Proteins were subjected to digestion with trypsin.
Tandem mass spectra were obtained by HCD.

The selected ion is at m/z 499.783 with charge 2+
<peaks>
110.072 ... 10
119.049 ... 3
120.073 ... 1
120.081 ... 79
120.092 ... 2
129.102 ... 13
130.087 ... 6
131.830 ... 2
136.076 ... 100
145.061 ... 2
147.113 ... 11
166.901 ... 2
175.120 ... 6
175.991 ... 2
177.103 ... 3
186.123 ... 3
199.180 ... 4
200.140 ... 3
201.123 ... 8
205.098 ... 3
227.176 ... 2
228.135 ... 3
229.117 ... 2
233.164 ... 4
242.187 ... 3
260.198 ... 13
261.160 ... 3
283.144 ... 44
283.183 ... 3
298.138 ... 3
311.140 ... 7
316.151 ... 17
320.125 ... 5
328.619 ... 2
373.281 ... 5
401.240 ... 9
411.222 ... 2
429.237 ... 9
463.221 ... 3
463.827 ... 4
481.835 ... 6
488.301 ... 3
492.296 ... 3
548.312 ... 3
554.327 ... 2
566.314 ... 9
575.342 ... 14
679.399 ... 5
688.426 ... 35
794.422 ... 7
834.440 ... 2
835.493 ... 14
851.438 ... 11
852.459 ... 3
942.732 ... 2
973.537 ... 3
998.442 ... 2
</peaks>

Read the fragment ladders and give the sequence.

The precursor appears at m/z 499.783 with charge 2+; its neutral mass is 997.551 Da.

Series: y; read from: C-terminus; start: water plus a proton (19.018):
y1 147.113: +128.095 = K
y2 260.198: +113.085 = L/I
y3 373.281: +113.083 = L/I
y5 575.342: +202.061 = a gap (could be A + M, or D + S, in either order)
y6 688.426: +113.084 = L/I
y7 835.493: +147.067 = F
From the end of the y ladder to the whole peptide (MH+): 163.07 = Y

b-ion series, N-terminus onward, starting at 1.007 (a proton):
b2 311.140: +310.133 = a gap (could be F + Y, in either order)
b? 852.459: +541.319 = a stretch that the mass alone does not identify
What remains between the final b ion and the whole peptide (MH+, less water)? 128.09 = K

So far the sequence reads YFL(202.061 Da)LLK, with masses in place of the unread parts. Mass does not tell L from I, so L stands for either.

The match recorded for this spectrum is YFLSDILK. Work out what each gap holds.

202.061 Da is SD, whose residues add up to 202.059.
Peptide mass: 997.548 Da (calculated).

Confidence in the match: confident
Interpreted peaks: 120.081 F immonium | 129.102 y1-H2O | 130.087 y1-NH3 | 136.076 Y immonium | 147.113 y1 | 199.180 internal IL-CO | 201.123 internal LS | 227.176 internal IL | 229.117 internal DI | 233.164 internal FL-CO | 242.187 y2-H2O | 260.198 y2 | 261.160 internal FL | 283.144 a2 | 298.138 internal LSD-H2O | 311.140 b2 | 316.151 internal LSD | 373.281 y3 | 429.237 internal LSDI | 463.221 internal FLSD | 575.342 y5 | 688.426 y6 | 834.440 b7-H2O | 835.493 y7 | 852.459 b7